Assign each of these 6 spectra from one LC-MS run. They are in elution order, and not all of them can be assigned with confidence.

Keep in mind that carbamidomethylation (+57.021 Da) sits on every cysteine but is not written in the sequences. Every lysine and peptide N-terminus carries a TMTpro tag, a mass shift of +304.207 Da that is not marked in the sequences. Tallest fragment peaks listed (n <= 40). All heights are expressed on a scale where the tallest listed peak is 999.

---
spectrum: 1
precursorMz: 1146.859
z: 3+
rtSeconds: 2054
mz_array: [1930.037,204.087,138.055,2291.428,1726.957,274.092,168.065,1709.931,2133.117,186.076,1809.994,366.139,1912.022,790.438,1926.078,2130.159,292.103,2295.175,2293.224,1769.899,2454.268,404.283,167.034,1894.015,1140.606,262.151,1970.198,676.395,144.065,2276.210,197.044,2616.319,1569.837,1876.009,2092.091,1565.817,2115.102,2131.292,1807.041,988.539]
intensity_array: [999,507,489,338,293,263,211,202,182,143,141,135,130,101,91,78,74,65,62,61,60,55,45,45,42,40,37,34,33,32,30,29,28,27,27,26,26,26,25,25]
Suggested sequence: VSGQNPTSSN(HexNAc3Hex5NeuAc1)K isolated at M+1
Chance of being right: 0.90
Other candidates: nothing close
Formula: C125[13C]14H231N21[15N]4O73
Matched intensity: 69%
Protein match: Thy-1 membrane glycoprotein (Thy1, P01830)
Protein's organism: Rattus norvegicus
Precursor neutral mass: 3437.555 Da (M+1 peak)
Stretches of unproven order: S2-Q4, P6-T7, S8-K11
Assigned peaks: {"ox HexNAc fragment": 138.055, "ox HexNAc fragment": 144.065, "ox HexNAc-2H2O": 168.065, "ox HexNAc-H2O": 186.076, "ox HexNAc": 204.087, "ox NeuAc-H2O": 274.092, "ox NeuAc": 292.103, "ox HexHexNAc": 366.139, "b1": 404.283, "b4": 676.395, "b5": 790.438, "b7": 988.539, "Y0": 1726.957, "Y1": 1930.037, "Y2": 2133.117, "Y3": 2295.175}

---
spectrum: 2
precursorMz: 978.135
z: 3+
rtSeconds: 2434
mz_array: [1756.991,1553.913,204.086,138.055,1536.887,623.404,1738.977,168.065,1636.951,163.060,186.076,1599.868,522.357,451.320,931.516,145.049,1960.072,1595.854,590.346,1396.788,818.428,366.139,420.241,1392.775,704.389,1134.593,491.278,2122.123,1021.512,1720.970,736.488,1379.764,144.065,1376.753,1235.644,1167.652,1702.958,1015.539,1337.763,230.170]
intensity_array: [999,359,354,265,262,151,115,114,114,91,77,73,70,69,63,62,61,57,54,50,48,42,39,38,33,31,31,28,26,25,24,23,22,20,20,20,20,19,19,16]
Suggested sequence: DAVNN(HexNAc2Hex6)ITAK
Chance of being right: 0.90
Other candidates: nothing close
Formula: C107[13C]14H204N16[15N]4O61
Matched intensity: 73%
Protein match: Voltage-dependent calcium channel subunit alpha-2/delta-1 (Cacna2d1, P54290)
Protein's organism: Rattus norvegicus
Precursor neutral mass: 2931.383 Da
Stretches of unproven order: none
Assigned peaks: {"ox HexNAc fragment": 138.055, "ox HexNAc fragment": 144.065, "ox HexNAc-2H2O": 168.065, "ox HexNAc-H2O": 186.076, "ox HexNAc": 204.086, "ox HexHexNAc": 366.139, "b1": 420.241, "y1": 451.320, "b2": 491.278, "y2": 522.357, "b3": 590.346, "y3": 623.404, "b4": 704.389, "y4": 736.488, "b5": 818.428, "b6": 931.516, "b7-17": 1015.539, "Y0": 1553.913, "Y1": 1756.991, "Y2": 1960.072, "Y3": 2122.123}

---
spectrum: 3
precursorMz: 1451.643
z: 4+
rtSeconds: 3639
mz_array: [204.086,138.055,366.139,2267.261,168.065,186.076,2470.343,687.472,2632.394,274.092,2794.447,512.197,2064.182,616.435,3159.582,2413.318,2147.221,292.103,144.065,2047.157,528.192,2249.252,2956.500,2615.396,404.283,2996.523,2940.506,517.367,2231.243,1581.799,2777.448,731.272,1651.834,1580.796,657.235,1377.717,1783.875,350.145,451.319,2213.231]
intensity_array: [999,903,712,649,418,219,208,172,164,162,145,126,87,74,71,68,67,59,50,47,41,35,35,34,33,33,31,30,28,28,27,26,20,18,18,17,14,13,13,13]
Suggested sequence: VLVAPPSEEANTTK plus an N-glycan near 3738 Da; its composition is open, taking the precursor as the M+1 isotope peak
Chance of being right: 0.90
Other candidates: nothing close
Precursor neutral mass: 5802.543 Da
Assigned peaks: {"ox HexNAc fragment": 138.055, "ox HexNAc fragment": 144.065, "ox HexNAc-2H2O": 168.065, "ox HexNAc-H2O": 186.076, "ox HexNAc": 204.086, "ox NeuAc-H2O": 274.092, "ox NeuAc": 292.103, "ox HexHexNAc": 366.139, "b1": 404.283, "y1": 451.319, "ox HexHexNAcFuc": 512.197, "b2": 517.367, "ox Hex2HexNAc": 528.192, "b3": 616.435, "ox HexHexNAcNeuAc": 657.235, "b4": 687.472, "y10": 1377.717, "Y0": 2064.182, "Y1": 2267.261, "Y1+Fuc": 2413.318, "Y2": 2470.343, "Y3": 2632.394, "Y4": 2794.447, "Y5": 2956.500}

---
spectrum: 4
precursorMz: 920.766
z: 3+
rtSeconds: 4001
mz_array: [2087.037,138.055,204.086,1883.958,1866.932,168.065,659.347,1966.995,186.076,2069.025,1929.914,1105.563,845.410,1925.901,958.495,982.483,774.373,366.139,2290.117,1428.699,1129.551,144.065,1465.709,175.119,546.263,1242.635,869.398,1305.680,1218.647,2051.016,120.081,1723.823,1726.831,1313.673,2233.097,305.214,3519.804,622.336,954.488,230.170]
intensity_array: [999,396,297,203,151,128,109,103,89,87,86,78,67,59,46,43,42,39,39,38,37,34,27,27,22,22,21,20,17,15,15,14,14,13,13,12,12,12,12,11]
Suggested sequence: N(HexNAc2Hex2Fuc1)CSIFLADINQER
Chance of being right: 0.90
Other candidates: nothing close
Formula: C108[13C]7H187N23[15N]2O50S
Matched intensity: 78%
Protein match: Palmitoyl-protein thioesterase 1 (Ppt1, P45479)
Protein's organism: Rattus norvegicus
Precursor neutral mass: 2759.276 Da
Stretches of unproven order: N10-E12
Assigned peaks: {"Imm-F": 120.081, "ox HexNAc fragment": 138.055, "ox HexNAc fragment": 144.065, "ox HexNAc-2H2O": 168.065, "y1": 175.119, "ox HexNAc-H2O": 186.076, "ox HexNAc": 204.086, "cleaved tag": 305.214, "ox HexHexNAc": 366.139, "y4": 546.263, "y5": 659.347, "y6": 774.373, "y7": 845.410, "y8": 958.495, "y9": 1105.563, "y10": 1218.647, "y11": 1305.680, "y12": 1465.709, "Y0": 1883.958, "Y1": 2087.037, "Y1+Fuc": 2233.097, "Y2": 2290.117}

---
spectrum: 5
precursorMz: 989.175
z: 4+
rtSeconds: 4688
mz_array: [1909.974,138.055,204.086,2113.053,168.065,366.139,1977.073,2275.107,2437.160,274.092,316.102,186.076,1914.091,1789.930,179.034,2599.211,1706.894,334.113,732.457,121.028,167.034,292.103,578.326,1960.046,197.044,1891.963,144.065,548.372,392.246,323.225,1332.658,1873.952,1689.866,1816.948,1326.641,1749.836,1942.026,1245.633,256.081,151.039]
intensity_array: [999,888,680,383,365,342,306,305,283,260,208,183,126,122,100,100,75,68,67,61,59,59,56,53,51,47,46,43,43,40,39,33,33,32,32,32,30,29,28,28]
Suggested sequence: none found
Precursor neutral mass: 3952.671 Da

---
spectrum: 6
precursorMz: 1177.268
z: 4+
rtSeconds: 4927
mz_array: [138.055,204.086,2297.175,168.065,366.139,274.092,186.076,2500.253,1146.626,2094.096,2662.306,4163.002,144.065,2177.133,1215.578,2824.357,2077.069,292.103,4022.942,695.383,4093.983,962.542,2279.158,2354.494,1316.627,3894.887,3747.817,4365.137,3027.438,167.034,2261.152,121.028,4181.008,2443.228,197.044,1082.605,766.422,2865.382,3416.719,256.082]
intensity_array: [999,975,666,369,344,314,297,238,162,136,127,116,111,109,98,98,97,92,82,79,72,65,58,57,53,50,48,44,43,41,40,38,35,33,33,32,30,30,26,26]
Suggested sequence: no confident match
Precursor neutral mass: 4705.043 Da

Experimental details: The sample was sourced from Rattus norvegicus. Experimental condition: material: hippocampus; time: aged (70 weeks old at start); tmt mix: ethanol gavage and water gavage rats; fraction: 23. Peptides were produced with trypsin as the protease. The instrument was Q Exactive HF.